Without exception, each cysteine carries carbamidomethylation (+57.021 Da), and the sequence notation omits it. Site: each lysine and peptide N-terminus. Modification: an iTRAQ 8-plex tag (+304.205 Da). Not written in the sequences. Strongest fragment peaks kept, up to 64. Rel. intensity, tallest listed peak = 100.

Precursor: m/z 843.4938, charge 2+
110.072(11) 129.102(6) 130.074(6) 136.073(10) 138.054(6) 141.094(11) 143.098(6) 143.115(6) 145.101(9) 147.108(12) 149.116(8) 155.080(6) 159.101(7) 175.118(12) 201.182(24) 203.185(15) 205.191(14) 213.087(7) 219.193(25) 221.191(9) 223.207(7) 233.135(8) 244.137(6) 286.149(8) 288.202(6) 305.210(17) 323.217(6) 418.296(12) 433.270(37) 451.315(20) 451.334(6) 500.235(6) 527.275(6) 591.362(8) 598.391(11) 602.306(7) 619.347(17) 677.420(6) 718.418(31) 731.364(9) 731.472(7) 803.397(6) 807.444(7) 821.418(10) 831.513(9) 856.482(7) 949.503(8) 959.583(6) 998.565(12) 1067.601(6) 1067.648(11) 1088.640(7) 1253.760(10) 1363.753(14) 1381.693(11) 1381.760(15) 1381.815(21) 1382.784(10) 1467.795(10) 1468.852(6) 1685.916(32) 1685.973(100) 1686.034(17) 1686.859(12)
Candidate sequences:
1. QWVIQEFK (prob. 0.99)
Error: -1.9 ppm
Explained intensity: 33%
Bonds covered: 6 of 7
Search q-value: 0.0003
Protein's organism: Felis catus
Measured neutral mass: 1684.973 Da
Order not shown by the fragments: Q5-E6
Fragment ions: 1685.973 p, 433.270 b(1), 718.418 b(3), 451.315 y(1), 619.347 b(2), 305.210 whole tag, 1067.648 y(6), 598.391 y(2), 831.513 b(4), 591.362 a(2)

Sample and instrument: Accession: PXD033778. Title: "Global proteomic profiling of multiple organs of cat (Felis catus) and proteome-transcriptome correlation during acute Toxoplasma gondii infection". Derived from Felis catus. The sample: time: 7 days post-infection. Digestion enzyme: trypsin. The instrument used was TripleTOF 5600.